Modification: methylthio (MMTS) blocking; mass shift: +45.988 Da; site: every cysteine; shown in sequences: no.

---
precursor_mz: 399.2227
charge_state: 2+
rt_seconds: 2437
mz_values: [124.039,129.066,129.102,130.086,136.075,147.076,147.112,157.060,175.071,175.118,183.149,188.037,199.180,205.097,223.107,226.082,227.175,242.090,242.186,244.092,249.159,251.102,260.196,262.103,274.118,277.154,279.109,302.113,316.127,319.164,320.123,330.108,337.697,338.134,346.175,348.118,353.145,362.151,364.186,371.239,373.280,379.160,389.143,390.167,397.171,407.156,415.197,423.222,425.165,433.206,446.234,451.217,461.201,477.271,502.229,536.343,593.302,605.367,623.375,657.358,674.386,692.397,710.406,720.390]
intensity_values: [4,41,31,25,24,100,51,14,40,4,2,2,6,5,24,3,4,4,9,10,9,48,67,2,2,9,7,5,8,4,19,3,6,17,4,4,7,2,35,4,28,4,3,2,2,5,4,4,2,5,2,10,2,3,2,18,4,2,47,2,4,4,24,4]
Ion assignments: 147.112 -> y1, 260.196 -> y2, 373.280 -> y3, 536.343 -> y4, 623.375 -> y5, 710.406 -> y6, 175.071 -> b2, 262.103 -> b3, 425.165 -> b4, 129.102 -> y1-H2O, 130.086 -> y1-NH3, 242.186 -> y2-H2O, 605.367 -> y5-H2O, 692.397 -> y6-H2O, 157.060 -> b2-H2O, 244.092 -> b3-H2O, 407.156 -> b4-H2O, 147.076 -> a2, 397.171 -> a4, 199.180 -> internal-IL-CO, 223.107 -> internal-SY-CO, 227.175 -> internal-IL, 249.159 -> internal-YI-CO, 251.102 -> internal-SY, 277.154 -> internal-YI, 320.123 -> internal-SSY-H2O, 338.134 -> internal-SSY, 346.175 -> internal-SYI-H2O, 364.186 -> internal-SYI, 451.217 -> internal-SSYI, 477.271 -> internal-SYIL, 136.075 -> imm. Y
ID: SSSYILK
Match confidence: very high, 99%
Theoretical neutral mass: 796.4331 Da
Matched intensity: 82%
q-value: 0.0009
Neutral mass: 796.431 Da

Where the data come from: Species: Marchantia polymorpha. Proteolytic enzyme: trypsin. Spectra were acquired by HCD fragmentation; the instrument was Orbitrap Exploris 480.